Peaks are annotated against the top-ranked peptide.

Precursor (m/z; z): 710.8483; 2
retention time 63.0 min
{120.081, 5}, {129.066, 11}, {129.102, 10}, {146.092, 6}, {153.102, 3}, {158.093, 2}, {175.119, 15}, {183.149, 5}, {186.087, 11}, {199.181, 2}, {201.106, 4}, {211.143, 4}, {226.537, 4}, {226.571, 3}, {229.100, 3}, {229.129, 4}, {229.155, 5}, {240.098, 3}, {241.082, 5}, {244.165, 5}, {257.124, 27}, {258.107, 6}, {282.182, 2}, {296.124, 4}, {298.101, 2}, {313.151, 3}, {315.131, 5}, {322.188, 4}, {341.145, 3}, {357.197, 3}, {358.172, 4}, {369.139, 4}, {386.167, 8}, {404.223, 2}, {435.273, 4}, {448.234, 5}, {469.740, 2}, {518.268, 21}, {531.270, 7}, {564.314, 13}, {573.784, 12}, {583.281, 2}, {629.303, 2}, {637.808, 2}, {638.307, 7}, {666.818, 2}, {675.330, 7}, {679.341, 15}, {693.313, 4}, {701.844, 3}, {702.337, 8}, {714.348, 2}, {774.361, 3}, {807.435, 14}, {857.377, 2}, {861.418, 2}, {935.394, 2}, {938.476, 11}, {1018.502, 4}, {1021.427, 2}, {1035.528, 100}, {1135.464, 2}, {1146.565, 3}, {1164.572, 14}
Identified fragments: y1+ at 175.119, y2+ at 322.188, y3+ at 435.273, y4+ at 564.314, y5+ at 679.341, y6+ at 807.435, y6++ at 404.223, y7+ at 938.476, y7++ at 469.740, y8+ at 1035.528, y8++ at 518.268, y9+ at 1164.572, y11++ at 675.330, b2+ at 129.066, b3+ at 257.124, b4+ at 386.167, b8+ at 857.377, y1-NH3+ at 158.093, y8-NH3+ at 1018.502, y9-H2O+ at 1146.565, y9-H2O++ at 573.784, y10-H2O++ at 637.808, y10-NH3++ at 638.307, y11-NH3++ at 666.818, b3-NH3+ at 240.098, b4-NH3+ at 369.139, a3+ at 229.129, a4+ at 358.172, precursor-H2O++ at 701.844, precursor-NH3++ at 702.337, internal GQ at 186.087, internal PM-CO at 201.106, internal PM at 229.100, internal QE at 258.107, internal GQE at 315.131, internal PMK at 357.197, internal PMKDEI at 714.348, F immonium at 120.081
Match: AGQEPMKDEIFR (99%)
Chemical formula: C61H97N17O20S
Precursor error: +0.3 ppm
Explained intensity: 79%
From protein: Serine-pyruvate aminotransferase/archaeal aspartate aminotransferase (Ferpe_0342, H9UAE0)
Residues: 320-331
Organism: Fervidobacterium pennivorans
Neutral mass: 1419.682 Da
Peptide ends: one end was not made by the enzyme

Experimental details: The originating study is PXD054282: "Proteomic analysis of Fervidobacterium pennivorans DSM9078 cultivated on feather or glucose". Sample source (organism): Fervidobacterium pennivorans DSM 9078. Sample conditions: strain: DSM 9078; genome: CP003260. Proteins were cut into peptides with trypsin. The peptides were measured on Orbitrap Exploris 480.